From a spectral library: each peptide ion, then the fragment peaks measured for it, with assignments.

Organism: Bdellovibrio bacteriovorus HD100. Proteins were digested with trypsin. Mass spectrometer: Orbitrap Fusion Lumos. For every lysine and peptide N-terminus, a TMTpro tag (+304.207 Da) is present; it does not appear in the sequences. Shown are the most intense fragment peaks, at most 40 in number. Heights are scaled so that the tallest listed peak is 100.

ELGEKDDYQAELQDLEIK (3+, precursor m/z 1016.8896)
<peaks>
226.8216   42
230.1698   28
305.2139   19 cleaved tag
434.2565   37 b1
451.3197   100 y1
547.3416   17 b2
564.4036   66 y2
640.8694   32 b6²⁺
693.4464   53 y3
698.3842   71 b7²⁺
733.4045   14 b4
779.9149   18 b8²⁺
806.5291   58 y4
829.9461   17
843.9433   53 b9²⁺
879.4626   35 b10²⁺
903.5596   9
921.5574   46 y5
929.9858   17
943.9843   93 b11²⁺
1000.5247   33 b12²⁺
1011.2194   25 precursor-NH3³⁺
1049.6146   32 y6
1064.5510   15 b13²⁺
1113.5555   9 b14-NH3²⁺
1122.0698   44 b14²⁺
1162.7024   26 y7
1178.6094   13 b15²⁺
1234.6232   13 b16-NH3²⁺
1243.1299   19 b16²⁺
1291.7362   11 y8
1300.1796   10
1362.7834   14 y9
1373.2241   10
1395.7604   15 b7
1439.2604   17
1444.2610   19
1444.7662   49
1653.8932   10 y11
1654.9244   9
</peaks>
How sure: 99%

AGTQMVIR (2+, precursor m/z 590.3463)
<peaks>
175.1186   23 y1
226.8124   5
226.8283   9
230.1698   3
233.1802   3
267.1718   3
271.1758   6 y2-NH3
272.1715   4
288.2024   25 y2
305.2139   3 cleaved tag
322.6881   5
331.6928   4
376.2497   5 b1
387.2708   3 y3
390.3029   3
418.2986   11
433.2732   3 b2
518.3104   3 y4
532.2699   3
534.3185   4 b3
568.3313   6
581.3380   5 precursor-H2O²⁺
662.3787   28 b4
760.3825   4
765.4256   4 a5
793.4184   27 b5
804.4367   9 y7
875.4744   5
892.4085   4
892.5077   10
947.5093   5
950.5229   6
974.5214   3
981.5388   3
1001.5285   13
1007.5397   8
1018.5472   100
1023.5627   59
1025.5631   63
1053.5604   7
</peaks>
How sure: 99%

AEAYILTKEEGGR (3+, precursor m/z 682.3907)
<peaks>
120.0807   15
226.8143   7
232.1764   5
289.1618   11 y3
305.2146   6 cleaved tag
376.2509   7 b1
418.2040   9 y4
451.3201   7
492.7569   5
505.2931   7 b2
508.3415   18
526.3228   7
576.3294   10 b3
594.8526   9
603.0207   7
637.3832   9
645.7065   11
685.9064   6
694.9093   6
716.7419   5
739.3939   16 b4
751.4508   7
770.9365   8 y11²⁺
814.4804   8 b9²⁺
835.4531   8 y12²⁺
852.4775   10 b5
870.9758   6
934.0012   7
934.5007   11
942.5118   51
943.0116   100
945.5212   15
958.0089   8
1080.5940   7 y7
1193.6801   10 y8
1306.7640   5 y9
1722.8768   14
1724.8787   21
1726.8787   20
1753.8699   6
</peaks>
How sure: 99%

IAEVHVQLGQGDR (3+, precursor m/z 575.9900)
<peaks>
110.0709   63 imm H
175.1183   20 y1
209.1387   9 internal VH-CO
226.8154   11
237.1339   11 internal VH
366.7038   15
375.7094   7
402.2440   18
413.7592   11
418.2995   14 b1
427.7561   62 b5²⁺
436.2531   23
477.2899   11 b6²⁺
489.3354   17 b2
505.2593   12 y9²⁺
530.3033   11
532.2451   32 y5
541.3189   13 b7²⁺
564.3116   37
590.3845   8 a3
618.3781   78 b3
631.3503   17
645.3297   33 y6
663.3784   14
689.4517   13 a4
717.4463   100 b4
732.3984   48
750.4112   16
755.3771   9 y7-H2O
756.3619   20 y7-NH3
773.3868   71 y7
782.9091   9
843.4293   10
861.4385   31
872.4553   63 y8
960.5073   12
1009.5130   18 y9
1047.5367   12
1108.5869   7 y10
1308.6617   10 y12
</peaks>
How sure: 99%